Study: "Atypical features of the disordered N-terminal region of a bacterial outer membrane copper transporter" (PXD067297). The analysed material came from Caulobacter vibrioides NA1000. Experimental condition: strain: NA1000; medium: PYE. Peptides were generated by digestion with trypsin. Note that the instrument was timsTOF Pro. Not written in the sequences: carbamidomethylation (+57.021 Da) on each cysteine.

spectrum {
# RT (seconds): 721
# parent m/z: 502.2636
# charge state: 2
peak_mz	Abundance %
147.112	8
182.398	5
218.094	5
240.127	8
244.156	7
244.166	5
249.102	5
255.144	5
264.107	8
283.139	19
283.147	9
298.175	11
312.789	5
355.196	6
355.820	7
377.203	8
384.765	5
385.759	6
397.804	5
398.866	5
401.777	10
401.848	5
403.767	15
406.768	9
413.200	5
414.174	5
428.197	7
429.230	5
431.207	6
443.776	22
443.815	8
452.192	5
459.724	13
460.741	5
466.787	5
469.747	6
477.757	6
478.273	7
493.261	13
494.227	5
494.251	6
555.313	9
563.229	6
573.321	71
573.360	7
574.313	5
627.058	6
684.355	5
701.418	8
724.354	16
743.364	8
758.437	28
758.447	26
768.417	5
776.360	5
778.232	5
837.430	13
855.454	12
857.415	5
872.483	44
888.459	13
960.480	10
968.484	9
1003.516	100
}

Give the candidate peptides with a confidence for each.
1) MNGKPVTEK, 99%

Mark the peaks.
147.112 y1
218.094 a2
298.175 int(PVT)
377.203 y3
413.200 b4-H2O
414.174 b4-NH3
431.207 b4
493.261 precursor-H2O++
555.313 y5-H2O
573.321 y5
701.418 y6
758.437 y7
855.454 y8-NH3
857.415 b8
872.483 y8
1003.516 precursor

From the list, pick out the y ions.
y1, y3, y5, y6, y7 and y8.

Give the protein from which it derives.
SCO1/SenC family protein (CCNA_03618, A0A0H3CC20), residues 43 to 51.

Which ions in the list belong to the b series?
b4 and b8.